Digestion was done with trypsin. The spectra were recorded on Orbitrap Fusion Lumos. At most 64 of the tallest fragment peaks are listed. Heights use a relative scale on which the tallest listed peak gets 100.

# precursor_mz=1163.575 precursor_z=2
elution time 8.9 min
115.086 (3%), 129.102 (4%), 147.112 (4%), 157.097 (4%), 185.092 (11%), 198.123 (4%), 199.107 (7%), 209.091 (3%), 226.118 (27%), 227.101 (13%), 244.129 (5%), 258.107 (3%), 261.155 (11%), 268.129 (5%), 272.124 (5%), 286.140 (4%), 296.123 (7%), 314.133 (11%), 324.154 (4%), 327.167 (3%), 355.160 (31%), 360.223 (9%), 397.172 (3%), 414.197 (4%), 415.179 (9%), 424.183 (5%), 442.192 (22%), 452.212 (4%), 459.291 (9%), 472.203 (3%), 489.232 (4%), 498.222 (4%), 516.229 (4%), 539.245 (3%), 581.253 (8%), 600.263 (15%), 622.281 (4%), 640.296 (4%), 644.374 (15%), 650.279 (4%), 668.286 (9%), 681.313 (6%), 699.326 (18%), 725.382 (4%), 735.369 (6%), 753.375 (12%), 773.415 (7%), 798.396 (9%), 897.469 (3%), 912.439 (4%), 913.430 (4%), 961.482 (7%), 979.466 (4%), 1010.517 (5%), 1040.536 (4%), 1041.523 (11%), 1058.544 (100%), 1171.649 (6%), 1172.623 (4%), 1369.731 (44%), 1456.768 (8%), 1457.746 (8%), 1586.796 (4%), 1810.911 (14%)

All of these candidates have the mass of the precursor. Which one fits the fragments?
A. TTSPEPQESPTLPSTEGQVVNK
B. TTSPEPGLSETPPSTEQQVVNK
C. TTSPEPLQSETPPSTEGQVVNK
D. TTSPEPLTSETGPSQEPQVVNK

Candidate A.

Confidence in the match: 99%
Peak annotations: 147.112 y1, 261.155 y2, 360.223 y3, 459.291 y4, 644.374 y6, 773.415 y7, 961.482 y9, 1058.544 y10, 1369.731 y13, 1456.768 y14, 1810.911 y17, 516.229 b5, 129.102 y1-H2O, 244.129 y2-NH3, 1040.536 y10-H2O, 1041.523 y10-NH3, 185.092 b2-H2O, 272.124 b3-H2O, 498.222 b5-H2O, 198.123 internal-PQ-CO, 199.107 internal-PT, 209.091 internal-PE-H2O, 226.118 internal-PQ, 227.101 internal-PE, 258.107 internal-QE, 268.129 internal-TSP-H2O, 286.140 internal-TSP, 296.123 internal-SPE-H2O, 314.133 internal-SPE, 324.154 internal-PEP, 355.160 internal-EPQ, 414.197 internal-EGQV, 415.179 internal-TSPE, 442.192 internal-PQES, 452.212 internal-PEPQ, 472.203 internal-PSTEG, 539.245 internal-PQESP, 581.253 internal-PEPQE, 600.263 internal-PSTEGQ, 640.296 internal-PQESPT, 668.286 internal-PEPQES